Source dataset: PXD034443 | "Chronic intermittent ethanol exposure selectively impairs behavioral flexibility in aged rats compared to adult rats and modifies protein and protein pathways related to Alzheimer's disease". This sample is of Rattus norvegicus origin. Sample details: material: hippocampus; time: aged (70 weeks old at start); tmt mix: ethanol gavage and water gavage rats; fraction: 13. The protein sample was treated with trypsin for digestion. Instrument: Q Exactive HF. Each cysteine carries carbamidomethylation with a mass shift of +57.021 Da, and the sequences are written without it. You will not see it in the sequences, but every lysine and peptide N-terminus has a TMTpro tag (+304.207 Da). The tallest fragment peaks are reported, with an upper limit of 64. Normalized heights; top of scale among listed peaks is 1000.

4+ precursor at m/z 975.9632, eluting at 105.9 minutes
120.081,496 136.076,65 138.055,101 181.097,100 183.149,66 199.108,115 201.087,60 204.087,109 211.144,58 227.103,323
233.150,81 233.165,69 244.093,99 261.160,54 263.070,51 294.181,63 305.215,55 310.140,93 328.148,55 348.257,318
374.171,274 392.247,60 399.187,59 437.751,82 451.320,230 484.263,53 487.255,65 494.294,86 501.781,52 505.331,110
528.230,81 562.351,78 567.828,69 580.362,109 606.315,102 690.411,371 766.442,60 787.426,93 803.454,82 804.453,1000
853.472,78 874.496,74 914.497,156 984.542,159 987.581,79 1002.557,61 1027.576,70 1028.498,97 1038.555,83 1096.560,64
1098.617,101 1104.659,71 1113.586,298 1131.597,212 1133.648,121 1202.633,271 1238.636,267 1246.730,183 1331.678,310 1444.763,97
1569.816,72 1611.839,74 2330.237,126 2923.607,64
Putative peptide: SLGQNPTEAELQDM[+15.9949]INEVDADGNGTIDFPEFLT
Confidence: 90%
Mods: oxidation on M14 | Matched intensity: 61% | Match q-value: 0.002 | Precursor neutral mass: 3899.824 Da | Cleavage: one end was not made by the enzyme
Peak annotations:
y2	233.150
y5	606.315
b1	392.247
b2	505.331
b3	562.351
b4	690.411
b5	804.453
b7	1002.557
b8	1131.597
b9	1202.633
b10	1331.678
b11	1444.763
b5-NH3	787.426
b7-H2O	984.542
b8-H2O	1113.586
internal-PT-H2O	181.097
internal-PT	199.108
internal-EA	201.087
internal-PE	227.103
internal-FL-CO	233.165
internal-QD	244.093
internal-FL	261.160
internal-DM[+15.9949]	263.070
internal-PTE-H2O	310.140
internal-PTE	328.148
internal-FPE	374.171
internal-PTEA	399.187
internal-PEFL	487.255
internal-PTEAE	528.230
imm F	120.081
cleaved tag	305.215